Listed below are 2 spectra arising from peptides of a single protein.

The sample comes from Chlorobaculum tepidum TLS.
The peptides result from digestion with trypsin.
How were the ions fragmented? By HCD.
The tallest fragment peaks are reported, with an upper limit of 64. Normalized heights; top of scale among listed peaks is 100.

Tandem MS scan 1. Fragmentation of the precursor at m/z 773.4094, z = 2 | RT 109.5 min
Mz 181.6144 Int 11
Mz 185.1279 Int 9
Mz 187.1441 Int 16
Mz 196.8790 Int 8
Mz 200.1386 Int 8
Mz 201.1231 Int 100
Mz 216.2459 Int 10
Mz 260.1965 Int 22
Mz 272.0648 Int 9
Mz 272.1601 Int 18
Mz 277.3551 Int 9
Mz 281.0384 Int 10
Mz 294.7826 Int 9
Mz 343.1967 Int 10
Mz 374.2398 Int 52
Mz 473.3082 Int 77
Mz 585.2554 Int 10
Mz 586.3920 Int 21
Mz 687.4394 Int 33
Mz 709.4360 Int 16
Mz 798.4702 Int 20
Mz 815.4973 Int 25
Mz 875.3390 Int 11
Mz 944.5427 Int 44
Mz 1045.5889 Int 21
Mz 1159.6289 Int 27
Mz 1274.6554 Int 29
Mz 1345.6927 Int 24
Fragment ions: 185.1279 = int. LA, 201.1231 = b2, 260.1965 = y2, 272.1601 = b3, 343.1967 = int. QTI, 374.2398 = y3, 473.3082 = y4, 585.2554 = b6-NH3, 586.3920 = y5, 687.4394 = y6, 798.4702 = y7-NH3, 815.4973 = y7, 944.5427 = y8, 1045.5889 = y9, 1159.6289 = y10, 1274.6554 = y11, 1345.6927 = y12
Putative peptide: SLADNTEQTIVNLK
Confidence: 0.99
Other contenders: none close

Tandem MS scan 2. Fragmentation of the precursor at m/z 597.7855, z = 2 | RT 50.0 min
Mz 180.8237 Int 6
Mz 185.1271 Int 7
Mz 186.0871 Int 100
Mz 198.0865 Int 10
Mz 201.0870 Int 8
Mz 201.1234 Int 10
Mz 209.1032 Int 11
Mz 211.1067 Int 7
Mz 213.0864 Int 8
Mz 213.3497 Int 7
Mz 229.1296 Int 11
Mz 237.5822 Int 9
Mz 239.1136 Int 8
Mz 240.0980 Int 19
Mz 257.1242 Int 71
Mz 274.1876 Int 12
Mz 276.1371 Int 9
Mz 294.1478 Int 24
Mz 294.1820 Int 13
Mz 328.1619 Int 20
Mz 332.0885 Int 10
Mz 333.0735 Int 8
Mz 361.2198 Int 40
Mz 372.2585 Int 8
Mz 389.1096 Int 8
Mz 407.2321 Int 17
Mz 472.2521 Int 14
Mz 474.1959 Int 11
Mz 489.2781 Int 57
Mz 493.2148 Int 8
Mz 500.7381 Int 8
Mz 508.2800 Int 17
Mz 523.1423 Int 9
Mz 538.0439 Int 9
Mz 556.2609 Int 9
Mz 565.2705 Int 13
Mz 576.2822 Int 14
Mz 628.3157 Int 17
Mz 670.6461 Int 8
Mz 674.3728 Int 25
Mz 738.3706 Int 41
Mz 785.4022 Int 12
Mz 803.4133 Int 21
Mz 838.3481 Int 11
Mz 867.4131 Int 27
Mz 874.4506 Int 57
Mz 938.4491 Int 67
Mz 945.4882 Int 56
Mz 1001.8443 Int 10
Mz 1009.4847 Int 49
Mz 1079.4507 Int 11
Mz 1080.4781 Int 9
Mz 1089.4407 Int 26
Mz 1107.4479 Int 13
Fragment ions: 186.0871 = b2, 201.0870 = int. AE, 229.1296 = a3, 239.1136 = b3-H2O, 240.0980 = b3-NH3, 257.1242 = b3, 276.1371 = y2-H2O, 294.1478 = y2, 328.1619 = b4, 407.2321 = y3, 508.2800 = y4, 674.3728 = y6-CH4SO, 738.3706 = y6, 803.4133 = y7-CH4SO, 867.4131 = y7, 874.4506 = y8-CH4SO, 938.4491 = y8, 945.4882 = y9-CH4SO, 1009.4847 = y9
Putative peptide: NAAAETETLM[+15.9949]K
Confidence: 0.99
Other contenders: none close

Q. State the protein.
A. VpsC protein (vpsC, Q8KFK1).

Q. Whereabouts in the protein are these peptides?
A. SLADNTEQTIVNLK (219-232), NAAAETETLMK (233-243).

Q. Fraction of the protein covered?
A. Residue count: 25 covered of 292 total (9%).